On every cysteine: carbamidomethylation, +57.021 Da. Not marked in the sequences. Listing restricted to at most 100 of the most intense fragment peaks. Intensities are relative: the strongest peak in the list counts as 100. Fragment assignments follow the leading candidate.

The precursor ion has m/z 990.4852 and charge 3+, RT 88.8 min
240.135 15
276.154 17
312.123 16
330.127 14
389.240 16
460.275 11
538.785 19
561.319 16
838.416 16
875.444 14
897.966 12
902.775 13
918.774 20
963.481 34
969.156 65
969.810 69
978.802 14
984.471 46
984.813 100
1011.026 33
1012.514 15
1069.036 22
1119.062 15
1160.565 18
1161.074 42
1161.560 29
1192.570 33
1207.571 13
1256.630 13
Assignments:
y2: 276.154
y3: 389.240
y4: 460.275
y5: 561.319
y9++: 538.785
y19++: 1011.026
y21++: 1119.062
y22++: 1192.570
y23++: 1256.630
b3: 330.127
b3-H2O: 312.123
prec-H2O+++: 984.471
prec-NH3+++: 984.813
Suggested sequence: EAEQKM(ox)TDGAVLVTTSTDRDMITALEK
Probability: 0.90
Could also be: n/a
Modifications: oxidation on M6
Molecular formula: C122H209N33O48S2
Calculated mass: 2968.4369 Da
Mass error: -1.1 ppm
Protein: Pyruvate kinase (BATR1942_12375, A0ABM5M011)
Organism: Bacillus atrophaeus
Measured neutral mass: 2968.434 Da

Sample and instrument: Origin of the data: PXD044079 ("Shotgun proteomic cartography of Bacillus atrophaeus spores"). The sample was obtained from Bacillus atrophaeus ATCC 9372. Conditions of this sample: strain: ATCC 9372; material: spores; extract: SDS-PAGE single band, trypsin digest. The digestion used trypsin. The data come from Q Exactive HF.